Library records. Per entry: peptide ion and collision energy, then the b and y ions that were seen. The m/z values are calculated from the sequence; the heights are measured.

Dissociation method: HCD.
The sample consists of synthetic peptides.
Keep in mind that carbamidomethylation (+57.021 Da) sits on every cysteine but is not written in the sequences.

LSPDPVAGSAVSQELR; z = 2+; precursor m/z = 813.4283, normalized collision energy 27
175.1190 20 y(1)
201.1234 50 b(2)
288.2030 30 y(2)
413.2031 30 b(4)
417.2456 10 y(3)
545.3042 20 y(4)
607.3304 579 y(12)^2
609.3243 30 b(6)
632.3362 100 y(5)
664.8439 30 y(13)^2
680.3614 40 b(7)
713.3702 999 y(14)^2
731.4046 60 y(6)
756.8863 140 y(15)^2
802.4418 60 y(7)
889.4738 70 y(8)
946.4952 290 y(9)
1017.5323 250 y(10)
1116.6007 40 y(11)
1213.6536 220 y(12)
1328.6804 30 y(13)
1425.7333 30 y(14)

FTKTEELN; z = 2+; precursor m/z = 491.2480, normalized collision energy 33
133.0608 999 y(1)
246.1448 70 y(2)
249.1234 70 b(2)
377.2183 50 b(3)
478.2660 40 b(4)
607.3086 40 b(5)
733.3727 150 y(6)
736.3512 290 b(6)
834.4203 100 y(7)
849.4352 90 b(7)

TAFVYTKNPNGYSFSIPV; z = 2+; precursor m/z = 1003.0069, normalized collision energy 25
173.0921 30 b(2)
215.1390 999 y(2)
320.1605 170 b(3)
328.2231 40 y(3)
419.2289 140 b(4)
582.2922 60 b(5)
597.3011 10 b(11)^2
678.8328 60 b(12)^2
683.3399 40 b(6)
722.3488 60 b(13)^2
795.8830 30 b(14)^2
811.4349 30 b(7)
839.3990 60 b(15)^2
895.9410 20 b(16)^2
925.4778 100 b(8)
1080.5360 30 y(10)
1136.5735 30 b(10)
1356.6583 50 b(12)
1423.7216 10 y(13)
1586.7849 10 y(14)
1677.7908 20 b(15)
1790.8748 110 b(16)

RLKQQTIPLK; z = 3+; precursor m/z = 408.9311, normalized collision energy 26
147.1128 999 y(1)
260.1969 136 y(2)
263.6766 136 b(4)^2
270.1924 197 b(2)
327.7059 74 b(5)^2
357.2496 888 y(3)
378.2298 185 b(6)^2
398.2874 382 b(3)
414.2529 25 y(7)^2
434.7718 888 b(7)^2
470.3337 160 y(4)
478.3004 25 y(8)^2
483.2982 752 b(8)^2
526.3460 358 b(4)
539.8402 358 b(9)^2
571.3813 222 y(5)
654.4045 62 b(5)
699.4399 99 y(6)
755.4523 37 b(6)
868.5363 173 b(7)
965.5891 25 b(8)

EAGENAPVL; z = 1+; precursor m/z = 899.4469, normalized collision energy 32
201.0870 60 b(2)
231.1703 100 y(2)
258.1085 110 b(3)
328.2231 999 y(3)
387.1510 70 b(4)
399.2602 170 y(4)
501.1940 100 b(5)
572.2311 330 b(6)
669.2839 50 b(7)
768.3522 40 b(8)

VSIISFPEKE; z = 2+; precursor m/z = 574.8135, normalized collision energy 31
148.0604 320 y(1)
187.1077 300 b(2)
276.1554 260 y(2)
300.1918 220 b(3)
405.1980 50 y(3)
413.2758 50 b(4)
425.2213 40 y(7)^2
500.3079 20 b(5)
502.2508 999 y(4)
647.3763 30 b(6)
649.3192 330 y(5)
736.3512 859 y(6)
849.4352 769 y(7)
962.5193 300 y(8)
1049.5514 300 y(9)

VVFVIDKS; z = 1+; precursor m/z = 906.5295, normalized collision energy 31
199.1441 260 b(2)
234.1448 120 y(2)
346.2125 999 b(3)
349.1718 160 y(3)
445.2809 519 b(4)
462.2558 160 y(4)
558.3650 80 b(5)
561.3243 70 y(5)
673.3920 40 b(6)
708.3926 120 y(6)

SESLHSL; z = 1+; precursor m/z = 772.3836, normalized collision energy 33
217.0819 190 b(2)
219.1339 40 y(2)
304.1139 390 b(3)
356.1928 999 y(3)
417.1980 40 b(4)
469.2769 40 y(4)
554.2569 639 b(5)
556.3090 100 y(5)
641.2889 370 b(6)

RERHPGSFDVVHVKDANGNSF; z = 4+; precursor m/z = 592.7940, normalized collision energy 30
166.0863 999 y(1)
253.1183 400 y(2)
473.2410 230 b(12)^3
484.2465 60 b(8)^2
541.7599 629 b(9)^2
587.3044 200 b(15)^3
591.2941 390 b(10)^2
610.9835 160 b(16)^3
640.8284 679 b(11)^2
648.9977 120 b(17)^3
668.0049 170 b(18)^3
701.3415 70 y(13)^2
706.0192 260 b(19)^3
709.3578 460 b(12)^2
758.8920 180 b(13)^2

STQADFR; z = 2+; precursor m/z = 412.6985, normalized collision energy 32
175.1190 200 y(1)
189.0870 120 b(2)
254.6293 10 y(4)^2
322.1874 999 y(2)
437.2143 140 y(3)
508.2514 250 y(4)
636.3100 360 y(5)

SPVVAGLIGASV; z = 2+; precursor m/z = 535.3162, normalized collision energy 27
118.0863 260 y(1)
185.0921 60 b(2)
205.1183 999 y(2)
276.1554 30 y(3)
284.1605 170 b(3)
333.1768 70 y(4)
383.2289 140 b(4)
446.2609 80 y(5)
454.2660 100 b(5)
511.2875 100 b(6)
616.3665 10 y(7)
624.3715 410 b(7)
687.4036 40 y(8)
737.4556 240 b(8)
794.4771 360 b(9)
865.5142 260 b(10)
952.5462 50 b(11)

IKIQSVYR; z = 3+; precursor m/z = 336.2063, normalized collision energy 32
175.1190 999 y(1)
242.1863 70 b(2)
338.1823 629 y(2)
437.2507 130 y(3)
524.2827 310 y(4)
652.3413 470 y(5)
765.4254 250 y(6)

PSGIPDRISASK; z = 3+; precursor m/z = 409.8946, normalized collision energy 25
147.1128 60 y(1)
185.0921 80 b(2)
234.1448 40 y(2)
242.1135 60 b(3)
305.1819 10 y(3)
331.2032 60 y(6)^2
355.1976 60 b(4)
392.2140 20 y(4)
437.2431 529 y(8)^2
462.2509 20 b(9)^2
493.7851 30 y(9)^2
497.7694 30 b(10)^2
522.2958 300 y(10)^2
541.2855 20 b(11)^2
565.8118 999 y(11)^2
661.3992 10 y(6)
873.4789 160 y(8)